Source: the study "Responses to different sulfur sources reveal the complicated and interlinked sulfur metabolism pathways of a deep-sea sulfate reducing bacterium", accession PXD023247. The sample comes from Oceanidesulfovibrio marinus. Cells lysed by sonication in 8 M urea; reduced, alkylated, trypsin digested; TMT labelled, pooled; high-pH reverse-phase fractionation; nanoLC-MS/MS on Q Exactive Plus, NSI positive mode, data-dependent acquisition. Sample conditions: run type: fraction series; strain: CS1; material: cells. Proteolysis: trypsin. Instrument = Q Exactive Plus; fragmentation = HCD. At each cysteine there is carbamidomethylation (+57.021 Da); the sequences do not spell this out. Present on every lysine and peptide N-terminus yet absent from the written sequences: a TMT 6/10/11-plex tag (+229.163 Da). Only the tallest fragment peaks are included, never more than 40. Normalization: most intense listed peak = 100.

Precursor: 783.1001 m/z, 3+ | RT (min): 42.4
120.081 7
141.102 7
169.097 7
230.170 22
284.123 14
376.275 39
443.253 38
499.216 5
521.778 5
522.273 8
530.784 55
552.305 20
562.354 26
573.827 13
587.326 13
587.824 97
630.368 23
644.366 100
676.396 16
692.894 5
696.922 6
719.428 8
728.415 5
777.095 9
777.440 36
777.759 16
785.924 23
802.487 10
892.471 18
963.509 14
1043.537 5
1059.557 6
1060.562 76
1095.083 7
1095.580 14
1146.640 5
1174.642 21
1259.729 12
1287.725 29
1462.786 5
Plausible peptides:
* TVRPSDFAALPADTNWK (0.99)
Modified residues: only the fixed ones | Precursor error: +2.0 ppm | Matched intensity: 88% | Backbone bonds with an ion: 10 of 16 | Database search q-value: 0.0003 | Order taken from the database: T1-D6, F7-A8
Interpreted peaks: 120.081 (imm. F); 141.102 (int PA-CO); 169.097 (int PA); 230.170 (cleaved tag); 284.123 (int PAD); 376.275 (y1); 443.253 (b6++); 499.216 (int PADTN); 521.778 (y7-H2O++); 522.273 (y7-NH3++); 530.784 (y7++); 552.305 (b8++); 562.354 (y2); 587.326 (y8++); 587.824 (b9++); 644.366 (b10++); 676.396 (y3); 692.894 (b11++); 728.415 (b12++); 777.095 (p-H2O+++); 777.440 (y4); 785.924 (b13++); 892.471 (y5); 963.509 (y6); 1043.537 (y7-NH3); 1060.562 (y7); 1146.640 (a9); 1174.642 (b9); 1259.729 (a10); 1287.725 (b10); 1462.786 (y11)